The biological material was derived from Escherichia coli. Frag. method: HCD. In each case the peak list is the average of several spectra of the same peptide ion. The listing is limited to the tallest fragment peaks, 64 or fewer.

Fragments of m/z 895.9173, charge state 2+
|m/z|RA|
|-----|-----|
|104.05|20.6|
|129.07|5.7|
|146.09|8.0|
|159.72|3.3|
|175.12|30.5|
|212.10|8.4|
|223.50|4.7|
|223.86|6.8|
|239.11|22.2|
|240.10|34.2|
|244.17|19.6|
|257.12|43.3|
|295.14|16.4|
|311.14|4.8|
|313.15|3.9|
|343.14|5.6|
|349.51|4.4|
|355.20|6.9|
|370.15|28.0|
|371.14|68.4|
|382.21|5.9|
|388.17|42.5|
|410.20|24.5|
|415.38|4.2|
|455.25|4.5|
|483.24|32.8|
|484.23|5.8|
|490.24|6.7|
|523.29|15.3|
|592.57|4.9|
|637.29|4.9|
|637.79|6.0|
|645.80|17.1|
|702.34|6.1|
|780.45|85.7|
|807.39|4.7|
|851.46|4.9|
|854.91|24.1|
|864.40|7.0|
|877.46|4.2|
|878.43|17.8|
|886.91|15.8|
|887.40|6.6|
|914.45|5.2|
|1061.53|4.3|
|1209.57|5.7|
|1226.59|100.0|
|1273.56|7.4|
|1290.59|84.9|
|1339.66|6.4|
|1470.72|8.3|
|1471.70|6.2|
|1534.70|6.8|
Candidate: QQMLPNTNGGM(ox)LNSNR [90%]
Modified residues: oxidation on M11
Elemental formula: C70H119N25O26S2
Share of listed intensity explained: 69%
Bonds covered: 7 of 15
Protein: Uncharacterized protein YhhA (yhhA, P0ADX7)
Position in protein: 93-108
Protein's organism: Escherichia coli
Interpreted peaks:
- M immonium, 104.05
- y1, 175.12
- internal PN, 212.10
- b2-H2O, 239.11
- b2-NH3, 240.10
- b2, 257.12
- internal PNT-H2O, 295.14
- internal PNT, 313.15
- b3-H2O, 370.15
- b3-NH3, 371.14
- b3, 388.17
- b4-H2O, 483.24
- y4, 490.24
- y12-NH3^2, 637.29
- y12-NH3^2 isotope, 637.79
- y12^2, 645.80
- y13^2, 702.34
- y7, 807.39
- y8, 864.40
- parent-H2O^2, 886.91
- parent-NH3^2, 887.40
- y9-CH4SO, 914.45
- y12-CH4SO, 1226.59
- y12-NH3, 1273.56
- y12, 1290.59
- y13-CH4SO, 1339.66
- y14-CH4SO, 1470.72
- y14, 1534.70